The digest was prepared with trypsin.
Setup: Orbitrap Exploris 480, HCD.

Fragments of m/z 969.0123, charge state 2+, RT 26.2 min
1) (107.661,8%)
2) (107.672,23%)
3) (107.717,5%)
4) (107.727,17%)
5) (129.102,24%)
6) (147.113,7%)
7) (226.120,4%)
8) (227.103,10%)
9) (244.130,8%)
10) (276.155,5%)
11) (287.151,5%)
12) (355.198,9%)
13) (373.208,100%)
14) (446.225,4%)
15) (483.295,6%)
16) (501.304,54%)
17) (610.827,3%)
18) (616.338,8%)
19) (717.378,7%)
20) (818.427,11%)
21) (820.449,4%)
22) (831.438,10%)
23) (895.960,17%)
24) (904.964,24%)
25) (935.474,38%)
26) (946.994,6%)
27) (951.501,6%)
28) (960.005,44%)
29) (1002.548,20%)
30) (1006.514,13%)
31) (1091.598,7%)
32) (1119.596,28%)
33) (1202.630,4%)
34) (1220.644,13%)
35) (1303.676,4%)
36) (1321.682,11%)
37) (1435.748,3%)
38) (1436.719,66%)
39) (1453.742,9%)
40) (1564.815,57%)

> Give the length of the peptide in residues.
17 amino acid residues.

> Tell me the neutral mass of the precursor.
1936.010 Da, calculated as (m/z − 1.00728) × 2.

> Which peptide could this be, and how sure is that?
1. FRVVNGFDAITTDKPEK (99%)

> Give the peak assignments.
147.11 [y1], 276.16 [y2], 373.21 [y3], 501.30 [y4], 717.38 [y6], 818.43 [y7], 1002.55 [y9], 820.45 [b7], 935.47 [b8], 1006.51 [b9], 1119.60 [b10], 1220.64 [b11], 610.83 [b11++], 1321.68 [b12], 1436.72 [b13], 1564.82 [b14], 831.44 [b15++], 895.96 [b16++], 129.10 [y1-H2O], 355.20 [y3-H2O], 483.30 [y4-H2O], 287.15 [b2-NH3], 1202.63 [b11-H2O], 1303.68 [b12-H2O], 1091.60 [a10], 960.01 [p-H2O++], 227.10 [internal PE], 244.13 [internal DK], 446.23 [internal TTDK]

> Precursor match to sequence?
Calculated m/z 969.0100 implies an error of +2.4 ppm.

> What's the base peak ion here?
m/z 373.208 is due to y3, that is, the last 3 residues (PEK), charge 1+.